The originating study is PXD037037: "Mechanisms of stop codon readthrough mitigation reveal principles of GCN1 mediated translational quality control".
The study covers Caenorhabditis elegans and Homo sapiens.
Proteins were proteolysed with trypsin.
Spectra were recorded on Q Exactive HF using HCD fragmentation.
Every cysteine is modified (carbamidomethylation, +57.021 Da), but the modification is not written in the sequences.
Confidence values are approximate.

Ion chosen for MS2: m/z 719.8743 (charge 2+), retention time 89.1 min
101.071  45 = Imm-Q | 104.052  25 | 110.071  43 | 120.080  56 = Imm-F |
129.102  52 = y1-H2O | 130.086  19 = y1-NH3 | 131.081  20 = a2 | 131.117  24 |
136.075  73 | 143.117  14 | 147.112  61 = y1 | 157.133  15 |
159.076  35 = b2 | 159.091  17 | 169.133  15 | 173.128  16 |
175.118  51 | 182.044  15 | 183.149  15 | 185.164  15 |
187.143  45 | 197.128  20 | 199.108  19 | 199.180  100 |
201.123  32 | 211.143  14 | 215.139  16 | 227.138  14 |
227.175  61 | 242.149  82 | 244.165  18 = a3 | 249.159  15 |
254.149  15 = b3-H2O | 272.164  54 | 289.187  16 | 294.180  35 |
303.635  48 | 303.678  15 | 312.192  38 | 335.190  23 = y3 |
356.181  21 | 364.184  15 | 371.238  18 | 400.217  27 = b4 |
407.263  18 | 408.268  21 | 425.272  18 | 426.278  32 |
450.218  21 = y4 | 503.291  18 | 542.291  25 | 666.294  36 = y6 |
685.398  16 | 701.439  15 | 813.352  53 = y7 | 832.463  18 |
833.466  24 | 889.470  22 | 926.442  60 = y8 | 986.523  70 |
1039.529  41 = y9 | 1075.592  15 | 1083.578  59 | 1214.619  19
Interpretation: SALQILFSEDSTK (prob. 99%)
Modifications: none
Chemical formula: C63H103N15O23
Calculated mass: 1437.7351 Da
Precursor error: -0.7 ppm
Explained intensity: 29%
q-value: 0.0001
Precursor neutral mass: 1437.734 Da
Order not shown by the fragments: S1-A2, L3-Q4, S8-E9, S11-T12